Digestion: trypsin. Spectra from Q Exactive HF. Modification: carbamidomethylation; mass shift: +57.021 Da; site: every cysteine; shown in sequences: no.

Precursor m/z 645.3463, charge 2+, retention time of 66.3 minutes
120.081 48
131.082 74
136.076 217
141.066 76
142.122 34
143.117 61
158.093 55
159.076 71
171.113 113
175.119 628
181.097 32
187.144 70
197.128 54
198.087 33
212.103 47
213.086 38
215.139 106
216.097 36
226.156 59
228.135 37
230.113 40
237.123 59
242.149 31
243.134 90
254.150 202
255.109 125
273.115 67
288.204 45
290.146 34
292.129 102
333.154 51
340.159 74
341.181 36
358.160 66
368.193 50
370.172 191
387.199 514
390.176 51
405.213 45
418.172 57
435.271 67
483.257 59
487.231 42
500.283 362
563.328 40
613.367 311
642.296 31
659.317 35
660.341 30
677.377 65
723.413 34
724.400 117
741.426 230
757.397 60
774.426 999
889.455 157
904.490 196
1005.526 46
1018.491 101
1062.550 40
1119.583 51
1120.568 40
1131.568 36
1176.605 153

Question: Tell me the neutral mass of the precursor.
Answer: 1288.678 Da = 2 × (m/z − 1.00728).

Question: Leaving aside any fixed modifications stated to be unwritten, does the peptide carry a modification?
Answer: No modifications to list.

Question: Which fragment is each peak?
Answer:
175.12 → y1
387.20 → y3
500.28 → y4
613.37 → y5
741.43 → y6
136.08 → immonium Y
904.49 → y7
370.17 → y3-17
1176.61 → y11
724.40 → y6-17
171.11 → b2
292.13 → int YQ
143.12 → a2
483.26 → y4-17
158.09 → y1-17
1119.58 → y10
368.19 → b5-18
405.21 → int YQI
1062.55 → y9
213.09 → int PD
228.14 → b3
216.10 → int GGT
659.32 → b7-18
290.15 → y2
723.41 → y6-18
198.09 → int GGT-18
242.15 → int QI

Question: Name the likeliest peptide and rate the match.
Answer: LGGGTYQILPDR
How sure: 0.99
Probably co-isolated: GTLEDPNQFIR/2 at m/z 645.33, with b2 159.08, y2 288.20, y3 435.27, y4 563.33, y5 677.38, y6 774.43, y7 889.46, y8 1018.49